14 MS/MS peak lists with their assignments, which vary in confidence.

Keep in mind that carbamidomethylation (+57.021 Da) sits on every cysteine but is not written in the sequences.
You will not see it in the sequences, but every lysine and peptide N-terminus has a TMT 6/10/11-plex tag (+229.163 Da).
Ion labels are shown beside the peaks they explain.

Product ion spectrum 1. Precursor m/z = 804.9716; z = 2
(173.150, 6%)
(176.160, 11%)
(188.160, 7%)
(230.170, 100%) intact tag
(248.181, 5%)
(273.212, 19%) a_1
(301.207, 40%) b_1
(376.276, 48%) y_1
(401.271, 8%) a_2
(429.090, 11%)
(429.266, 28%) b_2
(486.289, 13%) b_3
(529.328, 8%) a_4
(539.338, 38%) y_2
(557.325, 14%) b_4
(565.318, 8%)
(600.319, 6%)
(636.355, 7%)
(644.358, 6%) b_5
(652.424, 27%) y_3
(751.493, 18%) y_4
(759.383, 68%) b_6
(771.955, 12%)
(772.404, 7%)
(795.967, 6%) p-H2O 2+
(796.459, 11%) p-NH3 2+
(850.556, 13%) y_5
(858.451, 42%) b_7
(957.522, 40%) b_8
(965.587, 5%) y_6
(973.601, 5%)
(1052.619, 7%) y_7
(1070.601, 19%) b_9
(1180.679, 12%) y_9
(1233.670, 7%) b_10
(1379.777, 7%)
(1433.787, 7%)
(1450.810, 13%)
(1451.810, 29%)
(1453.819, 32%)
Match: AQGASDVVLYK
ID confidence: very strong
Chemical formula: C67[13C]8H123N15[15N]2O21; Monoisotopic mass: 1607.9289 Da; Mass error: -0.1 ppm; Matched intensity: 78%; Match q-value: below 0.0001; Protein match: Phenylalanine--tRNA ligase beta subunit (Farsb, Q68FT7); Location: 54-64

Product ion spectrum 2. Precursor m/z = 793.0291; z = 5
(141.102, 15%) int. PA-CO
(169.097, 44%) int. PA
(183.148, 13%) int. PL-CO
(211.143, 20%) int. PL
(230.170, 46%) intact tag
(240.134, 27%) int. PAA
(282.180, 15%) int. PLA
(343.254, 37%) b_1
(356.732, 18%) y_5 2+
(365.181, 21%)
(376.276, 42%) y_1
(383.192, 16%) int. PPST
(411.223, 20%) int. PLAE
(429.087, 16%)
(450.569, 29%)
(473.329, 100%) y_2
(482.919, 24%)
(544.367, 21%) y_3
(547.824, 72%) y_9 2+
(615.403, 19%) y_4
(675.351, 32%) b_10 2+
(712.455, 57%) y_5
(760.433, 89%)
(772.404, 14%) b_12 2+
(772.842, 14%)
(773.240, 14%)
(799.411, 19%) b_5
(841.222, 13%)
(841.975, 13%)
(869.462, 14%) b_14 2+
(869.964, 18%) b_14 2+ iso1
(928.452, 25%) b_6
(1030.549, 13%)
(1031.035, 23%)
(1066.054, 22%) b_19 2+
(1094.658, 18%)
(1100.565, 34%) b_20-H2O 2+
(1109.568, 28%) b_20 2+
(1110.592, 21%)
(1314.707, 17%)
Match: LPEDDEPPARPPPPPPAGASPLAEPAAPPSTPAAPK
ID confidence: strong
Chemical formula: C174[13C]8H284N42[15N]2O54; Monoisotopic mass: 3960.1039 Da; Mass error: +1.3 ppm; Matched intensity: 71%; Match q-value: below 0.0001; Protein match: Reticulon-4 (Rtn4, Q9JK11); Location: 130-165

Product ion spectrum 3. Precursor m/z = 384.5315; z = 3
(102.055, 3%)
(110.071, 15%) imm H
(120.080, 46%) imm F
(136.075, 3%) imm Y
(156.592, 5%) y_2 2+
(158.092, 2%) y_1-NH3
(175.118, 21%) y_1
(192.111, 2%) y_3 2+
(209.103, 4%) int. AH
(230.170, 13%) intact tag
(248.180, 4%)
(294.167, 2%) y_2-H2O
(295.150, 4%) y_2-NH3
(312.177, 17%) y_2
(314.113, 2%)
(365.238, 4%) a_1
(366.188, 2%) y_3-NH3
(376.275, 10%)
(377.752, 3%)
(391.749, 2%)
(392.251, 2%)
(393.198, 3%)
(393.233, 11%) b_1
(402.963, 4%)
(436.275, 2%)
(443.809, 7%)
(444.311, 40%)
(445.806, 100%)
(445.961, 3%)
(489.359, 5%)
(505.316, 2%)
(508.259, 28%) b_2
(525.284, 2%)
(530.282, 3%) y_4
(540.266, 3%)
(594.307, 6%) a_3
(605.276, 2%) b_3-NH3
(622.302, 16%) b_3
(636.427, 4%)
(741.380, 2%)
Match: YDNFAHR
ID confidence: very strong
Chemical formula: C49[13C]4H75N14[15N]O14; Monoisotopic mass: 1150.5722 Da; Mass error: +0.4 ppm; Matched intensity: 50%; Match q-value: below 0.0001

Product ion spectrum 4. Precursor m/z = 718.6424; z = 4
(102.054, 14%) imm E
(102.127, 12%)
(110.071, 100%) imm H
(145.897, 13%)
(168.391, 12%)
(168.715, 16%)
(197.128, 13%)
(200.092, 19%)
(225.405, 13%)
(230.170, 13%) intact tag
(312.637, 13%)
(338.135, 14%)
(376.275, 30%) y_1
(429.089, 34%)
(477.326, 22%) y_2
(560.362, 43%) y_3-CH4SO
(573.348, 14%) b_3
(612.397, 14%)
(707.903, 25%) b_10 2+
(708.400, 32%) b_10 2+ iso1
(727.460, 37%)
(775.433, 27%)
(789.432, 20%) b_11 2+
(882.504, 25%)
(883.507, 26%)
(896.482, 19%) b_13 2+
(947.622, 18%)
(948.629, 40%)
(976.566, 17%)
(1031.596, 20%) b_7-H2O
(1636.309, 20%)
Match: ETLVYLTHLDYVDTEIIM[Oxidation]TK
ID confidence: strong
Chemical formula: C125[13C]8H213N25[15N]2O40S; Monoisotopic mass: 2870.5393 Da; Mass error: +0.4 ppm; Matched intensity: 48%; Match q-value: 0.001

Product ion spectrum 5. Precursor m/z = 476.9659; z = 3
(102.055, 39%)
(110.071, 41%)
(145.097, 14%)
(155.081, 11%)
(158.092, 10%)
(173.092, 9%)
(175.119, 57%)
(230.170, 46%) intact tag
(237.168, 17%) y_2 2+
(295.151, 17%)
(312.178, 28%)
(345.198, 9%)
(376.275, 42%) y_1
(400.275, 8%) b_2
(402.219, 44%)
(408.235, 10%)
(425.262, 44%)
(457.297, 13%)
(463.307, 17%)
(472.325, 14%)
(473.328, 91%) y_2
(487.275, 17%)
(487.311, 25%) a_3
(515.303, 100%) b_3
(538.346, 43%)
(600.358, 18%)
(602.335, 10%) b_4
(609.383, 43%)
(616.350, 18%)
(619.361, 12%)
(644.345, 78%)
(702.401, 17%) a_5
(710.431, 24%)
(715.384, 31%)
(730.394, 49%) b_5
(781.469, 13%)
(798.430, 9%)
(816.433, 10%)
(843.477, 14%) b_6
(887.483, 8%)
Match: AVDSQILPK
ID confidence: very strong
Chemical formula: C59[13C]8H115N13[15N]2O18; Monoisotopic mass: 1427.8754 Da; Mass error: +0.4 ppm; Matched intensity: 37%; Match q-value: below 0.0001

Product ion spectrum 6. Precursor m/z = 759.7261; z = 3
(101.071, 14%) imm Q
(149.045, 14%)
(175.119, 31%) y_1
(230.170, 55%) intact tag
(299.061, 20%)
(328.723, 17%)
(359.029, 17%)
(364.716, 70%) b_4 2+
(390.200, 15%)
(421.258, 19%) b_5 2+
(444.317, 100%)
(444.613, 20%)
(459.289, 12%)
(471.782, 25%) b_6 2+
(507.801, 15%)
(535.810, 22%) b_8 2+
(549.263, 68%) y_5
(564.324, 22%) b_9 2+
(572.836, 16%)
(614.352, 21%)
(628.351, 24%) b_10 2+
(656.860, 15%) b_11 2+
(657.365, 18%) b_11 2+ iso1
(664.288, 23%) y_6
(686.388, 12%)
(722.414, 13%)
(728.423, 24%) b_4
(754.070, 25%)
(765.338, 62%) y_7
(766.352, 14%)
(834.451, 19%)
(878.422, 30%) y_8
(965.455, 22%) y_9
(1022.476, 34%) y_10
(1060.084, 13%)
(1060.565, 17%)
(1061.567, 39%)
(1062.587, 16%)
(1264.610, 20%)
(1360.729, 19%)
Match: RVQDLTAGGQGSLTDTGSER
ID confidence: very strong
Chemical formula: C89[13C]4H158N29[15N]O36; Monoisotopic mass: 2276.1560 Da; Mass error: +0.2 ppm; Matched intensity: 55%; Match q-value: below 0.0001; Protein match: Taxilin alpha (Txlna, B2GV14); Location: 484-503

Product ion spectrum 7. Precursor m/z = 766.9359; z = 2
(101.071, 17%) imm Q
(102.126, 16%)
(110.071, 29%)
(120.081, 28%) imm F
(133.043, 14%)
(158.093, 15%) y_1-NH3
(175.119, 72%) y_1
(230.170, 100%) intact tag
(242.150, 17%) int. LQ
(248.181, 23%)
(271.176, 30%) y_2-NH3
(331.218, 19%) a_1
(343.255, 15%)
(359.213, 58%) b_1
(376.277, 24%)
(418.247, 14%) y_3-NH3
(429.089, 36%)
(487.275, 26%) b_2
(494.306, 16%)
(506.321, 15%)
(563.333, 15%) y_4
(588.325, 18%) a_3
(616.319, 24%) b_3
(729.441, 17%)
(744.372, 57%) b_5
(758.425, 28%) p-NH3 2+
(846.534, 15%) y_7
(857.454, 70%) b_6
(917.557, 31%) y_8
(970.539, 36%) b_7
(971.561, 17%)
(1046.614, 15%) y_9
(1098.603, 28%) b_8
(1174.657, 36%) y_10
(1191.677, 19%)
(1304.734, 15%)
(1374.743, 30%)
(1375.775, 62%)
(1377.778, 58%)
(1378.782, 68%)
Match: EQEAGLLQFLR
ID confidence: very strong
Chemical formula: C66[13C]4H114N17[15N]O20; Monoisotopic mass: 1531.8561 Da; Mass error: +0.7 ppm; Matched intensity: 62%; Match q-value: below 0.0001; Protein match: Hsp70-binding protein 1 (Hspbp1, Q6IMX7); Location: 216-226

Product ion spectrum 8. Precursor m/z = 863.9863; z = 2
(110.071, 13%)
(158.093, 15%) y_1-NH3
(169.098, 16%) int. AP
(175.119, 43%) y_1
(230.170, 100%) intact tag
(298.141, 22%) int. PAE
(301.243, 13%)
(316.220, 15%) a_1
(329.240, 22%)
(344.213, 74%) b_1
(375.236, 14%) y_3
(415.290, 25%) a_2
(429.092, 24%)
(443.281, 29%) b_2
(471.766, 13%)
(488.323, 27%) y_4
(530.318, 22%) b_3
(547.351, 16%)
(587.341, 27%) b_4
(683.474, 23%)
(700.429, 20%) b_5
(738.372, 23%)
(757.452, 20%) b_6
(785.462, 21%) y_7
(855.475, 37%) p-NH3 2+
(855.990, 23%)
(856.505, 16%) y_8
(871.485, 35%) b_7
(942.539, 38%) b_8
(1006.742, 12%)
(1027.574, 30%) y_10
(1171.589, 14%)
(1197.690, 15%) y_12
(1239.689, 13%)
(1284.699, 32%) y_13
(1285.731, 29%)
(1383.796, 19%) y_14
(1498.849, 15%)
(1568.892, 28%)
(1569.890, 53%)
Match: NVSGIGNAPAELSLR
ID confidence: very strong
Chemical formula: C71[13C]4H128N21[15N]O24; Monoisotopic mass: 1725.9576 Da; Mass error: +0.2 ppm; Matched intensity: 68%; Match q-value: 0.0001; Protein match: GPRIN family member 3 (Gprin3, A0ABK0LZG4); Location: 91-105

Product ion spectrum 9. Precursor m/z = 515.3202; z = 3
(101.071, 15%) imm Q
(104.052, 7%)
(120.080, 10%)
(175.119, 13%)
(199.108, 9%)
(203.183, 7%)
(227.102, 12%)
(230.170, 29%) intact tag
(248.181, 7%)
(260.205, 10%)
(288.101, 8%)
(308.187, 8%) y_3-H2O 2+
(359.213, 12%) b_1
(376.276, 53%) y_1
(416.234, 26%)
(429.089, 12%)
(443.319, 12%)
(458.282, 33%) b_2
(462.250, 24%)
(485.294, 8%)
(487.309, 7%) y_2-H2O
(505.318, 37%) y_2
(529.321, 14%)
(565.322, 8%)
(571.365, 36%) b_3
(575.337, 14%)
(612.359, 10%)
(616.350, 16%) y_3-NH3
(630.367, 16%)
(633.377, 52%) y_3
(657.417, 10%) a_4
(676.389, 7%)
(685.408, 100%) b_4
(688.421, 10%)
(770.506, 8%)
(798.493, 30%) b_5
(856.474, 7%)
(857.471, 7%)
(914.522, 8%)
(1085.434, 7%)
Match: EVLNLLQEK
ID confidence: very strong
Chemical formula: C64[13C]8H124N14[15N]2O20; Monoisotopic mass: 1542.9387 Da; Mass error: +0.1 ppm; Matched intensity: 61%; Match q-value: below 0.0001; Protein match: Monofunctional C1-tetrahydrofolate synthase, mitochondrial (Mthfd1l, B2GUZ3); Location: 83-91

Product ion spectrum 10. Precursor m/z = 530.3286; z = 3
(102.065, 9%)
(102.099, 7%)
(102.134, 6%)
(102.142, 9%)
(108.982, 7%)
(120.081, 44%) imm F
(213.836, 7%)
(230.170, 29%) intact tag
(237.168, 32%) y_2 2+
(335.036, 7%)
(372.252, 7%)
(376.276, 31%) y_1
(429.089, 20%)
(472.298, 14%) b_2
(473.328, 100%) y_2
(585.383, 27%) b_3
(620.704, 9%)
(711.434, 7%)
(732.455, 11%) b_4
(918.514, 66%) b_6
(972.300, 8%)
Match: IELFADVVPK
ID confidence: very strong
Chemical formula: C70[13C]8H127N13[15N]2O19; Monoisotopic mass: 1587.9642 Da; Mass error: -0.1 ppm; Matched intensity: 77%; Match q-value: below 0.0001; Protein match: Peptidyl-prolyl cis-trans isomerase (Ppih, A0A8I5Y5S4); Location: 29-38

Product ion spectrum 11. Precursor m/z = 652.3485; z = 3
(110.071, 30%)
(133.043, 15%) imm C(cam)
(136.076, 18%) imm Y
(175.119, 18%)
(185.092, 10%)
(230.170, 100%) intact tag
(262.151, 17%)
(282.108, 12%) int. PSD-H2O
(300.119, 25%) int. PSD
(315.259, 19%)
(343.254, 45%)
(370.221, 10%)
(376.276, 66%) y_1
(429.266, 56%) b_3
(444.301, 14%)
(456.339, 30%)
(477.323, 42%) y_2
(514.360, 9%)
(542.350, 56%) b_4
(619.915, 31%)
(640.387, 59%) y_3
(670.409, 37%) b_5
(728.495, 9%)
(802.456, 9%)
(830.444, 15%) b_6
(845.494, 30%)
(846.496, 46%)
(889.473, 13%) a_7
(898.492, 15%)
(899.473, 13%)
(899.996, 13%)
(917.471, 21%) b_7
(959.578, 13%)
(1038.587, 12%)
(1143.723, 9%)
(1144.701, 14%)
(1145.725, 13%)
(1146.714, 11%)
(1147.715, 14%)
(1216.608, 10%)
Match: AGALQCSPSDVYTK
ID confidence: very strong
Chemical formula: C79[13C]8H141N19[15N]2O27S; Monoisotopic mass: 1954.0236 Da; Mass error: +0.1 ppm; Matched intensity: 53%; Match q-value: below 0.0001

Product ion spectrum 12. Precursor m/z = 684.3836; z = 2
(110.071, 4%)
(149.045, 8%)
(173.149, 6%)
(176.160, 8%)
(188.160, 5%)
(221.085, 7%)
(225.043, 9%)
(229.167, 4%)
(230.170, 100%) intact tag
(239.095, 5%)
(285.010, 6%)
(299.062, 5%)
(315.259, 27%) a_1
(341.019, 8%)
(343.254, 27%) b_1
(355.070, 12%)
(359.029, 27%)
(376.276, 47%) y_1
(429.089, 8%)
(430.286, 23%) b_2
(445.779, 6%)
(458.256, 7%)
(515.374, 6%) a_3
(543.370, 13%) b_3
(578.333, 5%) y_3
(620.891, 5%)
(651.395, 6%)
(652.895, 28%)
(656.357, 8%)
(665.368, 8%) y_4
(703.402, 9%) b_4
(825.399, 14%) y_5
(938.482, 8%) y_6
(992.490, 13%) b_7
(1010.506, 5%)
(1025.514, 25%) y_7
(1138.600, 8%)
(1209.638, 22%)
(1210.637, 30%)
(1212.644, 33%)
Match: ISICSSDK
ID confidence: very strong
Chemical formula: C52[13C]8H104N12[15N]2O19S; Monoisotopic mass: 1366.7532 Da; Mass error: -0.4 ppm; Matched intensity: 54%; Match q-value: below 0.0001

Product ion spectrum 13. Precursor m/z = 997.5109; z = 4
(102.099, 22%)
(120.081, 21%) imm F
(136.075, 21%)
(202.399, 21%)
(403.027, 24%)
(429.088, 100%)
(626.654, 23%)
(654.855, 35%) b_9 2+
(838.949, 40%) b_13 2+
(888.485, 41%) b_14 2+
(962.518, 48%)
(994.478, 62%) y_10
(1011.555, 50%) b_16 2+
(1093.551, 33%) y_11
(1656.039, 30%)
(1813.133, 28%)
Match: LTYHNPQPQPVDGVFVYPLAEAEVVSGFEAEAAGR
ID confidence: weak

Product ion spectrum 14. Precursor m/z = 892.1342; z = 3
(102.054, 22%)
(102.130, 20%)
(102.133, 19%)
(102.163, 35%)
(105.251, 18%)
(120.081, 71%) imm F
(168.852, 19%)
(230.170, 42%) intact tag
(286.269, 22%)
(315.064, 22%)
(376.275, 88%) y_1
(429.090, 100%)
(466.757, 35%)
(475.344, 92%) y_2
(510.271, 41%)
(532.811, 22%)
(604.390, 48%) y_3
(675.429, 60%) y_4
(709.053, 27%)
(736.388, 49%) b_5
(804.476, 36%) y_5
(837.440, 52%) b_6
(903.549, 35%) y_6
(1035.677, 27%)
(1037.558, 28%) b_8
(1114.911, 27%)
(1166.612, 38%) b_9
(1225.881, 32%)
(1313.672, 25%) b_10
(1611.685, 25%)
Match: NYASATLSEFLSEEVEAEVK
ID confidence: very strong
Chemical formula: C113[13C]8H190N24[15N]2O41; Monoisotopic mass: 2673.3791 Da; Mass error: +0.6 ppm; Matched intensity: 56%; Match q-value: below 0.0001; Protein match: Nucleolar protein 58 (Nop58, Q9QZ86); Location: 216-235

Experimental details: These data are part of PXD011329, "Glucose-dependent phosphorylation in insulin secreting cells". Organism(s): Rattus norvegicus. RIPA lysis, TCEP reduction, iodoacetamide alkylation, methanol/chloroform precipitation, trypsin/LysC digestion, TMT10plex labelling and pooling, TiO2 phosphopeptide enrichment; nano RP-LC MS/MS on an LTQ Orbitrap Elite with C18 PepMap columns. The sample was digested using trypsin. Acquisition instrument: LTQ Orbitrap Elite.